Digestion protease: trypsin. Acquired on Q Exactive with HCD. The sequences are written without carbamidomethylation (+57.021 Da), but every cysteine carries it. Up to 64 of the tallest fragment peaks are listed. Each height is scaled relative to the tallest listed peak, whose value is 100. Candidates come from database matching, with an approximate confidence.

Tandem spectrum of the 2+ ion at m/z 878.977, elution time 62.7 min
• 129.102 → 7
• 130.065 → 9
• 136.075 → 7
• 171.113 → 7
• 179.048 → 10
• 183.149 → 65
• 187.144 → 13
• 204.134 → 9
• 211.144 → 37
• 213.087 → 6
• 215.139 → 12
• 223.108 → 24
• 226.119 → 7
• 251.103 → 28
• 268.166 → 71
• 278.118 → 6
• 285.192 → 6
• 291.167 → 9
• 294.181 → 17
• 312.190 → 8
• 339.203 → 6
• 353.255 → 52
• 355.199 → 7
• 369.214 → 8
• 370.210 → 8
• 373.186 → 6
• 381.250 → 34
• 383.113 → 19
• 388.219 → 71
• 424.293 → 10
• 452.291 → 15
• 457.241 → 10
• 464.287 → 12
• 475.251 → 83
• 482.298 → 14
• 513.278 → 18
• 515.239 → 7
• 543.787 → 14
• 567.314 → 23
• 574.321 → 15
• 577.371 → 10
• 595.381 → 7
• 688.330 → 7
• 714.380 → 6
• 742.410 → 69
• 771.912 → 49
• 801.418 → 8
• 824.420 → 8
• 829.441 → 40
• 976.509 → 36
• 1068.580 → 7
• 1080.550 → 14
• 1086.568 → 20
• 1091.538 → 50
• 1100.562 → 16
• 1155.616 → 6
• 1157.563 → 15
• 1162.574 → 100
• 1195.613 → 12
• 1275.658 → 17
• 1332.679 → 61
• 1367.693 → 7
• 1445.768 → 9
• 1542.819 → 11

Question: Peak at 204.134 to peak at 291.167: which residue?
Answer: Spacing 87.033 -> serine (S), residue mass 87.032.

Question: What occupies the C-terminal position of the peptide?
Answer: Lysine, K.

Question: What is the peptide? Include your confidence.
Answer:
1) LTPLGIADFSPAVSPSGK | 99%

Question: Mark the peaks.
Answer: 1162.574 y(12) | 475.251 y(5) | 388.219 y(4) | 268.166 int. PLG | 742.410 y(8) | 183.149 int. PL-CO | 1332.679 y(14) | 1091.538 y(11) | 771.912 y(16)^2+ | 829.441 y(9) | 211.144 int. PL | 976.509 y(10) | 381.250 int. PLGI | 567.314 int. PLGIAD | 294.181 b(3)-H2O | 1275.658 y(13) | 574.321 y(6) | 482.298 b(5) | 187.144 a(2) | 215.139 b(2) | 464.287 b(5)-H2O | 1542.819 y(16) | 577.371 b(6)-H2O | 457.241 y(5)-H2O | 204.134 y(2) | 1445.768 y(15) | 291.167 y(3) | 312.190 b(3) | 370.210 y(4)-H2O | 369.214 int. TPLG | 355.199 int. SPAV | 595.381 b(6) | 129.102 y(1)-H2O | 171.113 int. LG | 714.380 y(15)-H2O^2+

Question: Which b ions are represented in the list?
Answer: b2, b3, b5 and b6.

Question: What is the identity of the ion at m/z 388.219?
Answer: m/z 388.219 represents y(4), namely the last 4 residues (PSGK), charge 1+.

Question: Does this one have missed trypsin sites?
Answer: Count: 0.